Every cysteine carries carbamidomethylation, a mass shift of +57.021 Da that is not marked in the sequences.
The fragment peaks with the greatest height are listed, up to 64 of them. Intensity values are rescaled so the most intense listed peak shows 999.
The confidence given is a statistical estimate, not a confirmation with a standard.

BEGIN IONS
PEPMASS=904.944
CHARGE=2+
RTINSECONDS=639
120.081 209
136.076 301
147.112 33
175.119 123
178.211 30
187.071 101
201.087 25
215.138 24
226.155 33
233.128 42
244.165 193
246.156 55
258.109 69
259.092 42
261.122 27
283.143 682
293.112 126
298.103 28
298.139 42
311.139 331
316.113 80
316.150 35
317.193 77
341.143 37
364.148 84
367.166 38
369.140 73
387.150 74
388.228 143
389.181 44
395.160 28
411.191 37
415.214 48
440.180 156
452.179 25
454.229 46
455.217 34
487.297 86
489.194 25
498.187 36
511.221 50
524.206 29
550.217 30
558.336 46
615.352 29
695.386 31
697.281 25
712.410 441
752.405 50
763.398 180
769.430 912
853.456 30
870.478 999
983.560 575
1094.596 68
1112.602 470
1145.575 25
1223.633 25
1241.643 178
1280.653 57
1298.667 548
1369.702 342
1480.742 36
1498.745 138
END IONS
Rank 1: FYEAGEELTGPGAVAAAR
Estimated probability: 0.99
Chemical formula: C80H121N21O27
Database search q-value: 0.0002
Observed mass: 1807.873 Da
Residues whose order the peaks leave open: F1-Y2
Fragment assignments: y(1)+ (175.119), y(2)+ (246.156), y(3)+ (317.193), y(4)+ (388.228), y(5)+ (487.297), y(6)+ (558.336), y(7)+ (615.352), y(8)+ (712.410), y(9)+ (769.430), y(10)+ (870.478), y(11)+ (983.560), y(12)+ (1112.602), y(13)+ (1241.643), y(14)+ (1298.667), y(15)+ (1369.702), y(16)+ (1498.745), b(2)+ (311.139), b(3)+ (440.180), b(4)+ (511.221), b(6)+ (697.281), y(8)-NH3+ (695.386), y(9)-NH3+ (752.405), y(10)-NH3+ (853.456), y(12)-H2O+ (1094.596), y(13)-H2O+ (1223.633), y(14)-H2O+ (1280.653), y(16)-H2O+ (1480.742), a(2)+ (283.143), internal GE (187.071), internal EA (201.087), internal LT (215.138), internal EAG (258.109), internal EE (259.092), internal YE (293.112), internal GEE-H2O (298.103), internal GEE (316.113), internal YEA (364.148), internal EAGE (387.150), imm(F) (120.081), imm(Y) (136.076)

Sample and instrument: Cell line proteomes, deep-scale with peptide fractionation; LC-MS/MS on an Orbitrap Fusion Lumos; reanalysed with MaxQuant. The proteins had been digested by trypsin. Run on Orbitrap Fusion Lumos.